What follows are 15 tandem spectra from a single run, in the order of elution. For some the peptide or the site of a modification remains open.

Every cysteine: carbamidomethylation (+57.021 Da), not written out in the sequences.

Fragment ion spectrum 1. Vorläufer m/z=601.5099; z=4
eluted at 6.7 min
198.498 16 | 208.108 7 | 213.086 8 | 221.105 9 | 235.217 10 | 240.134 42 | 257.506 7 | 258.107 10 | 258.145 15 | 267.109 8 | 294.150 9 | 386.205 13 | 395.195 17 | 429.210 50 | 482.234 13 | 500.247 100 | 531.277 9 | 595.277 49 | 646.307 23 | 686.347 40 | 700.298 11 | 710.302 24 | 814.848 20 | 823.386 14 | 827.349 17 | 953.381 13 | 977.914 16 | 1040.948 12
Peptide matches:
  AGEKNPDDEDDHEKLDAETM[Oxidation]K (prob. 0.90)
Matched peaks:
- b5, 500.247
- GEKN internal, 429.210
- y5, 595.277
- EK-H2O internal, 240.134
- y6, 710.302
- y6-CH4SO, 646.307
- b8, 827.349
- y3, 395.195
- EK internal, 258.145
- y7, 823.386
- b5-H2O, 482.234
- b4, 386.205
- b3, 258.107
- y2, 294.150
- y5-CH4SO, 531.277
- PD internal, 213.086
- HE internal, 267.109

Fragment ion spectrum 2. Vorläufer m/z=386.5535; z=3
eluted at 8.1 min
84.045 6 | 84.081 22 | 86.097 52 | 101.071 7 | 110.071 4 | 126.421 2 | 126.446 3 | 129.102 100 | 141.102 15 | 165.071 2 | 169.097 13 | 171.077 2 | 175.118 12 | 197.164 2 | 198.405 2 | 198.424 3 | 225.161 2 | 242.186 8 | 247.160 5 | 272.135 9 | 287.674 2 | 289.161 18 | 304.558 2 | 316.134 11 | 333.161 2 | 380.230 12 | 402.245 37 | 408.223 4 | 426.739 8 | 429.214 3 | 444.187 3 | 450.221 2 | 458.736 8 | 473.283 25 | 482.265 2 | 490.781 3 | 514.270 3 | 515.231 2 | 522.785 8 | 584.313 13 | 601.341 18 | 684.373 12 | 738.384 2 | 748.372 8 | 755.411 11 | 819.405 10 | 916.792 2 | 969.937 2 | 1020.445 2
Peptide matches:
  LKPAM[Oxidation]QAINR (prob. 0.99)
Matched peaks:
- Imm-L/I, 86.097
- y3, 402.245
- y4, 473.283
- Imm-K-NH3, 84.081
- y5, 601.341
- y2, 289.161
- PA-CO internal, 141.102
- PA internal, 169.097
- y5-NH3, 584.313
- y1, 175.118
- y6-CH4SO, 684.373
- y7-CH4SO, 755.411
- PAM[Oxidation] internal, 316.134
- y7, 819.405
- y2-NH3, 272.135
- b8-NH3++, 426.739
- b2, 242.186
- y8++, 458.736
- y9++, 522.785
- y6, 748.372
- Imm-Q, 101.071
- Imm-Q-NH3, 84.045
- PAM[Oxidation]Q internal, 444.187
- y9-CH4SO++, 490.781
- y9-NH3++, 514.270
- y8-NH3++, 450.221
- b2-NH3, 225.161

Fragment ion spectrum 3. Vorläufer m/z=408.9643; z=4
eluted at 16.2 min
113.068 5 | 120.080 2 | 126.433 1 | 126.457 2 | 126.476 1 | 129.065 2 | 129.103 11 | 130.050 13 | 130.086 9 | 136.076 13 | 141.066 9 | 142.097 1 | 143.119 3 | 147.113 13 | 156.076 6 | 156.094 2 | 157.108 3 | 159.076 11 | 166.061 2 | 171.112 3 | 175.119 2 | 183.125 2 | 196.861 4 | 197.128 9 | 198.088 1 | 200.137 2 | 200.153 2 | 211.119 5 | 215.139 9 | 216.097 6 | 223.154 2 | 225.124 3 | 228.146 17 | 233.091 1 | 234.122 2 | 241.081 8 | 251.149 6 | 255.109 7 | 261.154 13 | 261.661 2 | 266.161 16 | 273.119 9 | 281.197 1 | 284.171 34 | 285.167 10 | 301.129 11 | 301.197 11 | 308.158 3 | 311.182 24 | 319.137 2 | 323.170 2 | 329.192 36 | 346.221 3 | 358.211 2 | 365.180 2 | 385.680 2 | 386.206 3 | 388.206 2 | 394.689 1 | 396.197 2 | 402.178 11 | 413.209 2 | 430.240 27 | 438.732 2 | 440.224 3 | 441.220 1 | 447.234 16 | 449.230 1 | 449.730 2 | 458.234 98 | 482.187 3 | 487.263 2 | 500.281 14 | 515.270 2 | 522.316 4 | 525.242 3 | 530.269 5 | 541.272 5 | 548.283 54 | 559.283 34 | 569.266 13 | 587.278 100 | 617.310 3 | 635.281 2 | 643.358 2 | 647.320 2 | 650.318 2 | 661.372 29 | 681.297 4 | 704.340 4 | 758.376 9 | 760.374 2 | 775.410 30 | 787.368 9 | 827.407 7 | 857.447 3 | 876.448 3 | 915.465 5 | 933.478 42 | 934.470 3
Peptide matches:
  RATEELGTNITYHK (prob. 0.99)
Matched peaks:
- b5, 587.278
- b4, 458.234
- y4, 548.283
- y8, 933.478
- b3, 329.192
- a5, 559.283
- y2, 284.171
- y6, 775.410
- y5, 661.372
- a4, 430.240
- b3-H2O, 311.182
- b2, 228.146
- y2-H2O, 266.161
- y3, 447.234
- Imm-Y, 136.076
- b5-H2O, 569.266
- y1, 147.113
- YH internal, 301.129
- a3, 301.197
- GT internal, 159.076
- y1-H2O, 129.103
- TYH internal, 402.178
- y1-NH3, 130.086
- IT internal, 215.139
- y6-NH3, 758.376
- IT-H2O internal, 197.128
- GT-H2O internal, 141.066
- GTN internal, 273.119
- GTN-H2O internal, 255.109
- TN internal, 216.097
- y4-H2O, 530.269
- b2-NH3, 211.119
- y8-H2O, 915.465
- LG internal, 171.112
- LGTN internal, 386.206
- b4-H2O, 440.224
- LG-CO internal, 143.119
- a2, 200.153
- y5-H2O, 643.358
- y9-NH3++, 515.270
- b3-H2O++, 156.094
- y6++, 388.206
- y7++, 438.732
- TN-H2O internal, 198.088

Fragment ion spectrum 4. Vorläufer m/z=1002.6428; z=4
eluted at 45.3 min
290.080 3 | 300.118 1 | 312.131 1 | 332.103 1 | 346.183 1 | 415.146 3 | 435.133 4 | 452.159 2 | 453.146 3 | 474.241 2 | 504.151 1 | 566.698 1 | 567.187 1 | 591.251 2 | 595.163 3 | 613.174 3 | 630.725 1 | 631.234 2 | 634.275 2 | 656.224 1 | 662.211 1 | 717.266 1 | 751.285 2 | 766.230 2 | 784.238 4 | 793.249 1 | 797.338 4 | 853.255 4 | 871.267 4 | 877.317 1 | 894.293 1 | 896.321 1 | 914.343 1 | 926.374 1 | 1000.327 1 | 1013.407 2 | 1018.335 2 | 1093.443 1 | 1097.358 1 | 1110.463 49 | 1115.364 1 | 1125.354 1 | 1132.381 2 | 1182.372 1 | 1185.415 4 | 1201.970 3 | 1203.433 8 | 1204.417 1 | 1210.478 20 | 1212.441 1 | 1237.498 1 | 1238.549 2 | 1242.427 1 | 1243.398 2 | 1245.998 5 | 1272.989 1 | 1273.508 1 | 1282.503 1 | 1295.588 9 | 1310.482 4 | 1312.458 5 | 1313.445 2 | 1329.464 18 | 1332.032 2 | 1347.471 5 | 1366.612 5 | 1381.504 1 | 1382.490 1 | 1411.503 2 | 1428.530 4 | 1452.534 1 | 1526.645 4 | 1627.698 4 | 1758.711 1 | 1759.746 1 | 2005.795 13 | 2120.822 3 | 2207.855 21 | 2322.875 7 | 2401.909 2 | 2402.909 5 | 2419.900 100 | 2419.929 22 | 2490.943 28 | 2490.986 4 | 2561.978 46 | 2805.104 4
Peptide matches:
  ECYCGNSFNAGSVAAPDSDCSMTCAGKPSEYCGAGNR (prob. 0.99)
Matched peaks:
- y10, 1110.463
- y24, 2561.978
- y22, 2419.929
- y20, 2207.855
- y22++, 1210.478
- b12-H2O, 1329.464
- y18, 2005.795
- y12, 1295.588
- b10, 1203.433
- y21, 2322.875
- y13, 1366.612
- y23++, 1245.998
- y22-NH3, 2402.909
- b12, 1347.471
- y27, 2805.104
- b7-H2O, 853.255
- y15, 1627.698
- y14, 1526.645
- y7, 797.338
- b6, 784.238
- b10-H2O, 1185.415
- b13-H2O, 1428.530
- b3-H2O, 435.133
- y23, 2490.986
- b7, 871.267
- y22-NH3++, 1201.970
- b4, 613.174
- PDSD internal, 415.146
- b2, 290.080
- b4-H2O, 595.163
- y19, 2120.822
- b3, 453.146
- b8, 1018.335
- y22-H2O, 2401.909
- YCGA internal, 452.159
- y6, 634.275
- y9, 1013.407
- b9, 1132.381
- b11-NH3, 1243.398
- y5, 474.241
- b6-H2O, 766.230
- y11, 1238.549
- b11-H2O, 1242.427
- y8, 926.374
- y24-NH3++, 1272.989
- y16, 1758.711
- CGN internal, 332.103
- PDSDCS internal, 662.211
- b9-NH3, 1115.364
- b8-H2O, 1000.327
- PDS internal, 300.118
- y3, 346.183
- y10-NH3, 1093.443

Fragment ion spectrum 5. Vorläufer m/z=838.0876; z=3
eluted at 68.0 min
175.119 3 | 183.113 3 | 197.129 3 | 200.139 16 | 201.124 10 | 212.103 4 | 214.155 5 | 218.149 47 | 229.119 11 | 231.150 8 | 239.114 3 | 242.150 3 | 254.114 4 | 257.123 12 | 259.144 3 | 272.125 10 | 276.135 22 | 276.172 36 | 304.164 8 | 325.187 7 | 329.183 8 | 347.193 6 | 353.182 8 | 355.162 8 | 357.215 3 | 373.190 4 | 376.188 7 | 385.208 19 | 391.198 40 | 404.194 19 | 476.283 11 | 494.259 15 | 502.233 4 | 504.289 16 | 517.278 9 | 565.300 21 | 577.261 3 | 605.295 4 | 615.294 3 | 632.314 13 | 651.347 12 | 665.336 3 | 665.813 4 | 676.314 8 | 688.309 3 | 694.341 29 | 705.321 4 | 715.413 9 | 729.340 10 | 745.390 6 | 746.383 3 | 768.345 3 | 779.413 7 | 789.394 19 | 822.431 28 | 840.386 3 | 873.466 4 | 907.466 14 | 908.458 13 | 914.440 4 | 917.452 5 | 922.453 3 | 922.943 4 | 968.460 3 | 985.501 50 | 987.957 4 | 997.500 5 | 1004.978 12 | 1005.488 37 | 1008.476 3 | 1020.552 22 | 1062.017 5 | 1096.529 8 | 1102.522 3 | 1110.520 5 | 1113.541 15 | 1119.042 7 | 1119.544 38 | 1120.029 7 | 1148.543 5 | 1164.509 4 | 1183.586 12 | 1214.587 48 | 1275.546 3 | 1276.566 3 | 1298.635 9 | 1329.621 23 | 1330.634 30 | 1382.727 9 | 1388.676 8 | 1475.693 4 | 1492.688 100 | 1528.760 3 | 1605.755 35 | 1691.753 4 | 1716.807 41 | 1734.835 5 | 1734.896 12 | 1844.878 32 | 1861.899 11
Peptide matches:
  FKDIFQQIYDTQYKEAFEAK (prob. 0.99)
Matched peaks:
- y12, 1492.688
- y8, 985.501
- y10, 1214.587
- y2, 218.149
- y14-NH3, 1716.807
- b3, 391.198
- b2, 276.172
- y13, 1605.755
- y15-NH3, 1844.878
- y11 13C, 1330.634
- y6, 694.341
- y7, 822.431
- y11, 1329.621
- FQ internal, 276.135
- b8, 1020.552
- y5, 565.300
- FQQ internal, 404.194
- b4, 504.289
- y2-H2O, 200.139
- y4, 494.259
- y9, 1113.541
- b7, 907.466
- y16++, 1004.978
- b19++, 1183.586
- QQ internal, 257.123
- b5, 651.347
- y15, 1861.899
- DI internal, 229.119
- a4, 476.283
- y2-NH3, 201.124
- IFQQ internal, 517.278
- b10, 1298.635
- y9-NH3, 1096.529
- y3-H2O, 329.183
- b6, 779.413
- DIF internal, 376.188
- y18++, 1119.042
- y3, 347.193
- y18-NH3++, 1110.520
- QI-CO internal, 214.155
- b3-H2O, 373.190
- y12-NH3, 1475.693
- y15-NH3++, 922.943
- QI internal, 242.150
- b2-NH3, 259.144
- y8-NH3, 968.460
- KDI internal, 357.215
- y15-H2O++, 922.453

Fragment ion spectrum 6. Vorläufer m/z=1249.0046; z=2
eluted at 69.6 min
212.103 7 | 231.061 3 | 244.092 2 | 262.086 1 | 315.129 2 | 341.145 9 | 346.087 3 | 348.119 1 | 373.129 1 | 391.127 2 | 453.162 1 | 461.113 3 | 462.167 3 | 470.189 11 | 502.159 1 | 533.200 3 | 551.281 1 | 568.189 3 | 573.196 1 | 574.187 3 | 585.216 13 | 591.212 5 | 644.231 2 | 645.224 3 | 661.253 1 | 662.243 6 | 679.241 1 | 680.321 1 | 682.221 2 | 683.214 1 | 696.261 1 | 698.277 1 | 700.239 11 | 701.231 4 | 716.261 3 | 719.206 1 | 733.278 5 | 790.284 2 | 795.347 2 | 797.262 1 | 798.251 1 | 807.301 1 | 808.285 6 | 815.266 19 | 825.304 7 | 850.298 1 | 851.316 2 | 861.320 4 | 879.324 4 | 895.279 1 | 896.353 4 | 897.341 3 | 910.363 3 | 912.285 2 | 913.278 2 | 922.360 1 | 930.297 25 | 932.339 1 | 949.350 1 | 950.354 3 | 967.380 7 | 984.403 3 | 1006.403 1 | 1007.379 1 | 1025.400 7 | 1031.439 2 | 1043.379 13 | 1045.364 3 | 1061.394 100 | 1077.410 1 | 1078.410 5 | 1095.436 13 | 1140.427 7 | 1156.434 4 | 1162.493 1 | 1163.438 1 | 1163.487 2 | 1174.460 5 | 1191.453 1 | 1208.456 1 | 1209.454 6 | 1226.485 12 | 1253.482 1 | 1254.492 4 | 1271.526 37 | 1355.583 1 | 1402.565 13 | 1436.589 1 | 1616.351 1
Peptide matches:
  YAAEM[Oxidation]NEAAQMPLPNEEDDDDL (prob. 0.90)
Matched peaks:
- y9, 1061.394
- y11, 1271.526
- y12, 1402.565
- y9-H2O, 1043.379
- b10, 1095.436
- PNEED internal, 585.216
- b11, 1226.485
- PNEEDD internal, 700.239
- PNEE internal, 470.189
- PNE internal, 341.145
- PN internal, 212.103
- b7, 825.304
- b9, 967.380
- b11-NH3, 1209.454
- b7-NH3, 808.285
- y10, 1174.460
- b10-NH3, 1078.410
- y11-NH3, 1254.492
- b8-NH3, 879.324
- b8, 896.353
- AEM[Oxidation]N internal, 462.167
- b9-NH3, 950.354
- DDD internal, 346.087
- DD internal, 231.061
- DDDD internal, 461.113
- EM[Oxidation]N internal, 391.127
- NEA internal, 315.129
- NE internal, 244.092
- b10-CH4SO, 1031.439
- b6, 696.261
- b11-H2O, 1208.456
- b7-H2O, 807.301
- PLPNE internal, 551.281
- b6-NH3, 679.241
- PLPNEE internal, 680.321
- AEM[Oxidation] internal, 348.119
- b10-H2O, 1077.410
- y7, 850.298
- M[Oxidation]N internal, 262.086

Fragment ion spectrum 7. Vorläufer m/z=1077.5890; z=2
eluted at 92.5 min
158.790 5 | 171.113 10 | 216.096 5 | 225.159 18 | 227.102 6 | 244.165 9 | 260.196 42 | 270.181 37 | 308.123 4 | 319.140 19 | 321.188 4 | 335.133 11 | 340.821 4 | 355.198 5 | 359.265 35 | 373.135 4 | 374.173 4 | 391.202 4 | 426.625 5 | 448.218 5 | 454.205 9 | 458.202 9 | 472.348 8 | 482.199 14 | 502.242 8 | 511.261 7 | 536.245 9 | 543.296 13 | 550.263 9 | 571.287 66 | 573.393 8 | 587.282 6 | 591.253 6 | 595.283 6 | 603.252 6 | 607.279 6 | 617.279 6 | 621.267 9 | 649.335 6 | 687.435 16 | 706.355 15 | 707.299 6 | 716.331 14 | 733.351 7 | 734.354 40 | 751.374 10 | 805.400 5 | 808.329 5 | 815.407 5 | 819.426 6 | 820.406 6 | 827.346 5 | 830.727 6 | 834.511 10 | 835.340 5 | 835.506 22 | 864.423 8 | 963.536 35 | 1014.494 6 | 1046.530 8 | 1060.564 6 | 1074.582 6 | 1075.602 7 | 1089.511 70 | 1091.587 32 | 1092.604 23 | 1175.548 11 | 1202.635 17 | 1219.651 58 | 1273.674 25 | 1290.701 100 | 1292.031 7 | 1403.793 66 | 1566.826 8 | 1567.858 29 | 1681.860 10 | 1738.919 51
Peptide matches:
  IGVFGNYLAQQEFNTLVLK (prob. 0.99)
Matched peaks:
- y11, 1290.701
- y12, 1403.793
- b6-NH3, 571.287
- y10, 1219.651
- y2, 260.196
- b7-NH3, 734.354
- b3, 270.181
- y8, 963.536
- y3, 359.265
- y11-NH3, 1273.674
- FGN internal, 319.140
- y10-NH3, 1202.635
- y6, 687.435
- FGNY internal, 482.199
- GNY internal, 335.133
- b7, 751.374
- y7, 834.511
- b2, 171.113
- b10-NH3, 1046.530
- y5, 573.393
- y13, 1566.826
- y4, 472.348
- y9-NH3, 1074.582
- GNYL internal, 448.218
- NT internal, 216.096

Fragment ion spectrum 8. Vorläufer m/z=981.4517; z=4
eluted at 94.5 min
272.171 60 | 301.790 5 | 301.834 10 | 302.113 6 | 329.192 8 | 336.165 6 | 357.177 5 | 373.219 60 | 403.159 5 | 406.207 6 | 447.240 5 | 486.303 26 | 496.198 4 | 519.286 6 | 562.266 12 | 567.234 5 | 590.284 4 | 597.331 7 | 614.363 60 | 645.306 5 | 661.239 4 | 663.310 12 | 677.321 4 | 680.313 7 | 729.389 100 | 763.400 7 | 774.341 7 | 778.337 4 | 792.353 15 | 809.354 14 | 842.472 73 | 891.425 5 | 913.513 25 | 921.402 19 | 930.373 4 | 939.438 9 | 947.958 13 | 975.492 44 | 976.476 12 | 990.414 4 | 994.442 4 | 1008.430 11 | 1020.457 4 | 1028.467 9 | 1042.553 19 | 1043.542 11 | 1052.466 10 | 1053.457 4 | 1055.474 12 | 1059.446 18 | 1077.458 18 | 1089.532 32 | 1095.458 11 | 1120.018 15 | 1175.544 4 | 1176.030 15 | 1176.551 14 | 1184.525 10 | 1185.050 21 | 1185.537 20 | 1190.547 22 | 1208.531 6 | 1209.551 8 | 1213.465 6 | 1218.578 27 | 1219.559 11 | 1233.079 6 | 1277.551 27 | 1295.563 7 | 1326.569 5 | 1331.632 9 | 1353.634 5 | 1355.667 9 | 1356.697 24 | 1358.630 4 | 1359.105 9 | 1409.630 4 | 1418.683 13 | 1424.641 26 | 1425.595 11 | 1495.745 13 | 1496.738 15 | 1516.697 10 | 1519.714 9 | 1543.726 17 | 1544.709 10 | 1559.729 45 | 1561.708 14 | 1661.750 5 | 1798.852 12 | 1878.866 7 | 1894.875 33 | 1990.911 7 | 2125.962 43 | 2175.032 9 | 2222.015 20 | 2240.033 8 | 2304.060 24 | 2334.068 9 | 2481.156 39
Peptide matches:
  FIWDTEESSLSM[Oxidation]IELACPHTPESGM[Oxidation]EALDQITPR (prob. 0.99)
Matched peaks:
- y6, 729.389
- y7, 842.472
- y3, 373.219
- y2, 272.171
- y5, 614.363
- y14, 1559.729
- b18, 2125.962
- y22, 2481.156
- y17, 1894.875
- b11-H2O, 1277.551
- y4, 486.303
- y8, 913.513
- b10-H2O, 1190.547
- y20-NH3, 2222.015
- y9, 1042.553
- b7, 921.402
- b9-H2O, 1077.458
- y14-CH4SO 13C, 1496.738
- y20++, 1120.018
- b6, 792.353
- y21-NH3++, 1176.030
- y14-CH4SO, 1495.745
- y17++, 947.958
- b5, 663.310
- b4, 562.266
- b8, 1008.430
- b9, 1095.458
- y17-NH3++, 939.438
- y5-NH3, 597.331
- b6-H2O, 774.341
- b11, 1295.563
- b10, 1208.531
- PHT internal, 336.165
- WD internal, 302.113
- WDT internal, 403.159
- b3, 447.240
- b5-H2O, 645.306
- LDQ internal, 357.177
- y21-H2O++, 1175.544
- b8-H2O, 990.414
- CPHT internal, 496.198

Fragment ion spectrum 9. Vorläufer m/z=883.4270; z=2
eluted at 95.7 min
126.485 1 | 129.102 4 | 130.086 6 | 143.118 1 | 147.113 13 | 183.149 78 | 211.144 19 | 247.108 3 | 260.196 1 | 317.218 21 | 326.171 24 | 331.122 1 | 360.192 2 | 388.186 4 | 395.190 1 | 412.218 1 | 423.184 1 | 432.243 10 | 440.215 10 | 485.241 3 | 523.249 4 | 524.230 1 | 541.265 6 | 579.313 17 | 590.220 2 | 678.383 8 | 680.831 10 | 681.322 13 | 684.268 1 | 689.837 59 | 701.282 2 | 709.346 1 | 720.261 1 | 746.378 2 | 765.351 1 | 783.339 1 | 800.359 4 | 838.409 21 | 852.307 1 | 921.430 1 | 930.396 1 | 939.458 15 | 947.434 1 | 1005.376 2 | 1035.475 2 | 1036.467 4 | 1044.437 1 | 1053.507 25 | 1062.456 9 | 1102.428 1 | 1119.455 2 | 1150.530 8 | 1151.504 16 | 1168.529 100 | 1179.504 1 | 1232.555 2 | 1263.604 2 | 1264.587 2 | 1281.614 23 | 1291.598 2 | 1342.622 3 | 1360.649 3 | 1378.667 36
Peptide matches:
  [Gln->pyro-Glu]-QYIPIDNTCVFDGIK (prob. 0.99)
Matched peaks:
- y10, 1168.529
- IP-CO internal, 183.149
- y12++, 689.837
- y12, 1378.667
- y9, 1053.507
- PID internal, 326.171
- y11, 1281.614
- y3, 317.218
- y7, 838.409
- IP internal, 211.144
- y5, 579.313
- y10-NH3, 1151.504
- y8, 939.458
- y1, 147.113
- y12-NH3++, 681.322
- y4, 432.243
- PIDN internal, 440.215
- y12-H2O++, 680.831
- y6, 678.383
- y1-NH3, 130.086
- PIDNT internal, 541.265
- y9-NH3, 1036.467
- b3, 388.186
- y1-H2O, 129.102
- y12-H2O, 1360.649
- b4, 485.241
- a2, 247.108
- y13++, 746.378
- y11-NH3, 1264.587
- a3, 360.192
- y11-H2O, 1263.604
- y2, 260.196
- DNT internal, 331.122

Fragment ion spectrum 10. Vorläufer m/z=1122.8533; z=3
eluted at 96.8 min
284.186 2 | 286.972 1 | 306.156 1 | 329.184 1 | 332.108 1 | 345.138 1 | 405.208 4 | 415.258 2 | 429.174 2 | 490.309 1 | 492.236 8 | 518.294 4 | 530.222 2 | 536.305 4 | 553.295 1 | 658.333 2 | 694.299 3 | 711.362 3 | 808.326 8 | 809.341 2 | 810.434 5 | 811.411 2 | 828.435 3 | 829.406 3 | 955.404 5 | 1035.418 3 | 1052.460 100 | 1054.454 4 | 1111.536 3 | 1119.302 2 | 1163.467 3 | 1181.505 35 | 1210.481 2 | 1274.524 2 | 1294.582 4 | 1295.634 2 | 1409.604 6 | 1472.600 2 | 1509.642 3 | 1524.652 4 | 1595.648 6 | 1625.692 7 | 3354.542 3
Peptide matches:
  GLLGTESAVIDGVTNENATDDIEPFNSDWMR (prob. 0.90)
Matched peaks:
- y8, 1052.460
- y9, 1181.505
- y3, 492.236
- y6, 808.326
- y13, 1625.692
- y11, 1409.604
- b9-H2O, 810.434
- y7, 955.404
- y12, 1524.652
- y10, 1294.582
- b9, 828.435
- y8-NH3, 1035.418
- b8-H2O, 711.362
- y5, 694.299
- b7, 658.333
- y2, 306.156
- TDD internal, 332.108
- TNE internal, 345.138
- b6-H2O, 553.295

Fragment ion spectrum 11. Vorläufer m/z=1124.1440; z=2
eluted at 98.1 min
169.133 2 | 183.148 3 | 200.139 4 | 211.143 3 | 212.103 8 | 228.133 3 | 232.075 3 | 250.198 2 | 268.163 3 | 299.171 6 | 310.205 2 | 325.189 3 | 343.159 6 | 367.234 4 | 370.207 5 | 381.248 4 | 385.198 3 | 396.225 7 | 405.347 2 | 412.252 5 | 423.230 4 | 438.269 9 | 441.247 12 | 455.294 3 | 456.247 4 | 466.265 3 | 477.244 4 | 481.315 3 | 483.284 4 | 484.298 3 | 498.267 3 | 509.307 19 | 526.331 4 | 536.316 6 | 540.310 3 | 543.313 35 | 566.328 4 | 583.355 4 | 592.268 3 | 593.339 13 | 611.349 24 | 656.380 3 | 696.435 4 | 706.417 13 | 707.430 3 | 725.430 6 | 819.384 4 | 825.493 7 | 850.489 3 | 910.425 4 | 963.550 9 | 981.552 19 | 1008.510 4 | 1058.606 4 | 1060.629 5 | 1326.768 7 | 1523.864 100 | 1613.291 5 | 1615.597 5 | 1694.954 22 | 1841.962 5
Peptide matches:
  AAGLGALGLPTGPITTSLLPVAEK (prob. 0.90)
Matched peaks:
- y15, 1523.864
- y5, 543.313
- b8, 611.349
- b8-H2O, 593.339
- b9-H2O, 706.417
- b6, 441.247
- AGLG internal, 299.171
- b7-H2O, 536.316
- b5, 370.207
- b6-H2O, 423.230
- LGLP internal, 381.248
- a8, 583.355
- y10, 1058.606
- GLG internal, 228.133
- LP-CO internal, 183.148
- PTGPI internal, 466.265
- GLP internal, 268.163
- LP internal, 211.143

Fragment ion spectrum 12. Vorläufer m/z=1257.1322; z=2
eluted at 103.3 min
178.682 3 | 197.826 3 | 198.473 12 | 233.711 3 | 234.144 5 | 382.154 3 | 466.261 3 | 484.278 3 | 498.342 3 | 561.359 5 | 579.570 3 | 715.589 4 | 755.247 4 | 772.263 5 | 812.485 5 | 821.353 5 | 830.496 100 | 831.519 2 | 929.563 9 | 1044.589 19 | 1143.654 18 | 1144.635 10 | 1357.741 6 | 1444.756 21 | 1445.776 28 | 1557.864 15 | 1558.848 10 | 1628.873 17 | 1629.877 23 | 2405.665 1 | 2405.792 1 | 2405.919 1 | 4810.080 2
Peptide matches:
  MSSFGDM[Oxidation]IALSDVVDVPTATIISK (prob. 0.60)
  M[Oxidation]SSFGDMIALSDVVDVPTATIISK (prob. 0.30)
Matched peaks, taking the likeliest candidate:
- y8, 830.496
- y10, 1044.589
- y11, 1143.654
- y15, 1557.864
- y9, 929.563
- y13, 1357.741
- y5, 561.359
- y2, 234.144
- y8-H2O, 812.485
- b7, 772.263
- PTATI internal, 484.278

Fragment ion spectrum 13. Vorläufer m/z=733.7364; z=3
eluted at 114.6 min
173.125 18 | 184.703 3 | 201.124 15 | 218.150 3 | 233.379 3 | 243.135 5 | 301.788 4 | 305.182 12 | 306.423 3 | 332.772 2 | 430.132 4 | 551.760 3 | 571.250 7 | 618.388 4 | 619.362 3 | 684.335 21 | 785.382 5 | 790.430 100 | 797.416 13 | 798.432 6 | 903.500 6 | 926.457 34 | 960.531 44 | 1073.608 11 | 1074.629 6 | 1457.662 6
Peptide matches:
  VTPGWTELIELGIGDSLLSAK (prob. 0.90)
Matched peaks:
- y8, 790.430
- y10, 960.531
- PGWTEL internal, 684.335
- b2, 201.124
- y3, 305.182
- y11, 1073.608
- PGWTE internal, 571.250
- y9, 903.500
- EL internal, 243.135
- y6, 618.388
- y2, 218.150

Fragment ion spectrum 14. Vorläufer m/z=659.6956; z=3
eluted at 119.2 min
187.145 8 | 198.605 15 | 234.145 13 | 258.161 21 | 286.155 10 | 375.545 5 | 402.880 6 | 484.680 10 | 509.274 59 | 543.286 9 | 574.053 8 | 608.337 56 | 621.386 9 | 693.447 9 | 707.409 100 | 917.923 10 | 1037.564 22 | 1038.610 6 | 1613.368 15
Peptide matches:
  WVLDNSLLDTIVVGFASK (prob. 0.90)
Matched peaks:
- y7, 707.409
- y5, 509.274
- y6, 608.337
- a2, 258.161
- y2, 234.145
- b2, 286.155

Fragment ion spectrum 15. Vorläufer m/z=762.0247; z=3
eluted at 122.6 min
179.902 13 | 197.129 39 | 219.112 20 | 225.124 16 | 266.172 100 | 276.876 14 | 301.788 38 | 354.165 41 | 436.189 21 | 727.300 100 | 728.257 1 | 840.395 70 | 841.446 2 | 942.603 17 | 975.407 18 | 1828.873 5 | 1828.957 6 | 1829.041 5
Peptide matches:
  [Gln->pyro-Glu]-QIEASYNWLENLIYQCEK (prob. 0.90)
Matched peaks:
- y5, 727.300
- y6, 840.395
- b3, 354.165
- a2, 197.129
- y3, 436.189
- b8, 975.407
- b2, 225.124

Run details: In terms of species, the sample is from Sordaria macrospora. Protein digestion was performed with trypsin.